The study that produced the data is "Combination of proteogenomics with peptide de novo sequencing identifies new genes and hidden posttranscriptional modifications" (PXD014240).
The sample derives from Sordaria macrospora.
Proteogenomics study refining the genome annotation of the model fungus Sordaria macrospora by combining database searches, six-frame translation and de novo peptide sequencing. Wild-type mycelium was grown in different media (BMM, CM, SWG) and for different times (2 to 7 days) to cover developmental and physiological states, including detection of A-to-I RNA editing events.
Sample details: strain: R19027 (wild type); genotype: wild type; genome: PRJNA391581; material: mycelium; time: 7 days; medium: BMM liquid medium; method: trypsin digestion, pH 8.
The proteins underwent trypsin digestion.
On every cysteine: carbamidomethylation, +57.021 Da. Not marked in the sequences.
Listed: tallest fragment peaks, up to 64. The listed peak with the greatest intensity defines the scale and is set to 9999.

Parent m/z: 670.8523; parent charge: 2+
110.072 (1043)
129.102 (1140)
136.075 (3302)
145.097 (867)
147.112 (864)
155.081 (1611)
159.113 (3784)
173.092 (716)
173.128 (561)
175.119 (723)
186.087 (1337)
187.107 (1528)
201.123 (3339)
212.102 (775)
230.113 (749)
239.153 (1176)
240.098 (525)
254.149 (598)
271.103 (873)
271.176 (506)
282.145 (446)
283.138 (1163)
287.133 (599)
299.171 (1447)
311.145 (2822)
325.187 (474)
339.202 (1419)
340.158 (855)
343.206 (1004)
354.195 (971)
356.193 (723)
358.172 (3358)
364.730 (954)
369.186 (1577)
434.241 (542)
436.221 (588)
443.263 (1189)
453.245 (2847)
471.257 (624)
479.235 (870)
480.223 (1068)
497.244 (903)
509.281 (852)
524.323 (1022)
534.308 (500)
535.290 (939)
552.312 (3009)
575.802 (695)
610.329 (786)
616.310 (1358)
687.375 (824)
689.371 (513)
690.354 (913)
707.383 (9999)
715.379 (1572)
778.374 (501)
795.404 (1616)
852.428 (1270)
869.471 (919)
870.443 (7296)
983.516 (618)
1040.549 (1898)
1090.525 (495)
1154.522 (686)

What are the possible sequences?
- ATQGIYPLQNVH: confident

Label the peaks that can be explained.
y6+ 707.383, y7+ 870.443, b4+ 358.172, imm. Y 136.075, internal-PLQNV 552.312, b5-H2O+ 453.245, y9+ 1040.549, b2-H2O+ 155.081, y3+ 369.186, internal-QGI 299.171, internal-PLQ 339.202, b6-H2O+ 616.310, internal-QG 186.087, a5+ 443.263, b3-H2O+ 283.138, y4-NH3+ 480.223, imm. H 110.072, y6++ 354.195, y6-NH3+ 690.354, y4+ 497.244, y4-H2O+ 479.235, a2+ 145.097, b4-H2O+ 340.158, y5+ 610.329, internal-TQ-H2O 212.102, internal-TQ 230.113, internal-LQN 356.193, b2+ 173.092, b5+ 471.257, y8+ 983.516, internal-TQG 287.133